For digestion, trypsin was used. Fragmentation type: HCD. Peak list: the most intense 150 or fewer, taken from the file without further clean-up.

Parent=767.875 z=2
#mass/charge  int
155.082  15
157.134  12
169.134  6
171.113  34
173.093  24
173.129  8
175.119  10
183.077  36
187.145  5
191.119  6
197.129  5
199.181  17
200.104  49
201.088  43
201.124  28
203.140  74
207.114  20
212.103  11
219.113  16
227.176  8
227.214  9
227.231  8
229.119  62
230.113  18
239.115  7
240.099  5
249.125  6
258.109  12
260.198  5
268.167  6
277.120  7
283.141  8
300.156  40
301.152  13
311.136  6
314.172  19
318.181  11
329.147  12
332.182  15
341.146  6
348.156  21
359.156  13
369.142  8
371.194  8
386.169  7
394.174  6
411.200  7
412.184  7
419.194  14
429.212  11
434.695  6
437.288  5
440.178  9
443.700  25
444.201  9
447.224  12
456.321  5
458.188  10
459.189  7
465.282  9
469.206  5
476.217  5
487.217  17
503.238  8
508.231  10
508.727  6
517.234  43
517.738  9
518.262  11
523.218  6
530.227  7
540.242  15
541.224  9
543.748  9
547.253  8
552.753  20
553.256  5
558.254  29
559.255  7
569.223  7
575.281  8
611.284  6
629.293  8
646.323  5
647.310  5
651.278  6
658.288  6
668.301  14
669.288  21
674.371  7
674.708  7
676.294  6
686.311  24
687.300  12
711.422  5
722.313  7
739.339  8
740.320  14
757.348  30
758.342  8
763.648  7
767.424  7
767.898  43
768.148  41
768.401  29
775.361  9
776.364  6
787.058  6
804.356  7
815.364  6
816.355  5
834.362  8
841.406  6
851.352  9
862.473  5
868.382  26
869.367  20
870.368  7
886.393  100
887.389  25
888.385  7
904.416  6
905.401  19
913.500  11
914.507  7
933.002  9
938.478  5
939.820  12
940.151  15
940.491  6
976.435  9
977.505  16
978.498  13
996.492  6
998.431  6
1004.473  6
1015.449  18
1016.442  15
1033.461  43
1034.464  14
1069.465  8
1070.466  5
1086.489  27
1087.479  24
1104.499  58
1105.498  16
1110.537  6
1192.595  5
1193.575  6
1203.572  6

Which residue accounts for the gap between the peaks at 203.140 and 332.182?
The gap equals 129.042 and corresponds to glutamate (E), which has a residue mass of 129.043.

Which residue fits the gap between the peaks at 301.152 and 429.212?
gap=128.060; residue=glutamine (Q); residue mass=128.059

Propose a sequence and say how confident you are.
1) AQTQEQAEFAVEAL (prob. 90%)
2) QATQEQAEFAVEAL (prob. 10%)
Two adjacent residues could be the other way round.

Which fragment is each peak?
ion	m/z
y2	203.140
y3	332.182
y9	977.505
b2	200.104
b3	301.152
b4	429.212
b5	558.254
b6	686.311
b7	757.348
b8	886.393
b9	1033.461
b10	1104.499
b11	1203.572
y3-H2O	314.172
b2-NH3	183.077
b3-H2O	283.141
b4-H2O	411.200
b4-NH3	412.184
b5-H2O	540.242
b5-NH3	541.224
b6-H2O	668.301
b6-NH3	669.288
b7-H2O	739.339
b7-NH3	740.320
b8-H2O	868.382
b8-NH3	869.367
b9-H2O	1015.449
b10-H2O	1086.489
b10-NH3	1087.479
int AV	171.113
int AE-CO	173.093
int FA-CO	191.119
int AE	201.088
int VE-CO	201.124
int QT-H2O	212.103
int FA	219.113
int VE	229.119
int QT	230.113
int QE-H2O	240.099
int EF-CO	249.125
int QE	258.109
int EF	277.120
int AVE	300.156
int EQA-H2O	311.136
int FAV	318.181
int EQA	329.147
int TQE-H2O	341.146
int AEF	348.156
int TQE	359.156
int AVEA	371.194
int QEQ	386.169
int AEFA	419.194
int EFAV	447.224
int EQAE	458.188
int QAEF	476.217
int QTQE	487.217
b5 iso1	559.255
b8-NH3 iso1	870.368
b8 iso1	887.389
b8 iso2	888.385
b9 iso1	1034.464
b10 iso1	1105.498

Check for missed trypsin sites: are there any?
None were missed.

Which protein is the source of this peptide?
Myosin-9a isoform X1 (myh9a, A0A8M2BD16), residues 409 to 422; the same sequence is also encoded elsewhere (other genes: 1).

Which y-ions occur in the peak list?
y2, y3 and y9.